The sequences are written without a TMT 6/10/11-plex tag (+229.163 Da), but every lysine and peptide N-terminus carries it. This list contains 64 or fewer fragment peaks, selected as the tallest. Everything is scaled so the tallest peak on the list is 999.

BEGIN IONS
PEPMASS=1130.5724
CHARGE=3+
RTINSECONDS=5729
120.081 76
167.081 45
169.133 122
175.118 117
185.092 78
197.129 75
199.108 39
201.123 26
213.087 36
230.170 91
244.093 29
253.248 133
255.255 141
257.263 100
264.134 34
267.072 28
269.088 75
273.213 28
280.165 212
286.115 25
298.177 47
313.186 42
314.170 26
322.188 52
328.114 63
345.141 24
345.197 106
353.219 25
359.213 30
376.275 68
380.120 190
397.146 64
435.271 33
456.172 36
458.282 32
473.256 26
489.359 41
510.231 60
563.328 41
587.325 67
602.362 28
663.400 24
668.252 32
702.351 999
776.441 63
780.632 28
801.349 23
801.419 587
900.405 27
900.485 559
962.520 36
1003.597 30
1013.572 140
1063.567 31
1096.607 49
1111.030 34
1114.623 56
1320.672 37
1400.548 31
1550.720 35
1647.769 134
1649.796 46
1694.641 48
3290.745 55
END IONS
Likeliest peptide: DLEDVVITPSPVTFPDDQETWNVQLFR, 99%
PTMs: only the fixed ones | Theoretical neutral mass: 3388.7030 Da | Precursor mass error: -2.2 ppm | Intensity explained: 74% | Backbone bonds with an ion: 18 of 26 | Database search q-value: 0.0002 | Source protein: Phospholipase D (KIW84_058313, A0A9D4X3I6) | Protein's organism: Pisum sativum | Observed mass: 3388.695 Da
Peak annotations: {"imm(F)": 120.081, "PS-18 internal": 167.081, "PV-28 internal": 169.133, "y1": 175.118, "PS internal": 185.092, "PV internal": 197.129, "TP internal": 199.108, "VT internal": 201.123, "PD internal": 213.087, "cleaved tag": 230.170, "DQ internal": 244.093, "PVT-18 internal": 280.165, "PVT internal": 298.177, "DVV internal": 314.170, "y2": 322.188, "PDD internal": 328.114, "b1": 345.197, "y3": 435.271, "PDDQ internal": 456.172, "b2": 458.282, "y7-17(2+)": 473.256, "y4": 563.328, "b3": 587.325, "b4": 702.351, "y6": 776.441, "b5": 801.419, "b6": 900.485, "y7": 962.520, "b7": 1013.572, "y8": 1063.567, "b8-18": 1096.607, "b8": 1114.623, "y10": 1320.672, "y12": 1550.720, "y13": 1647.769}

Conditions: This one is from Lathyrus oleraceus subsp. oleraceus. Experimental condition: material: seed protein isolate. Digestion enzyme: trypsin. The data come from Q Exactive.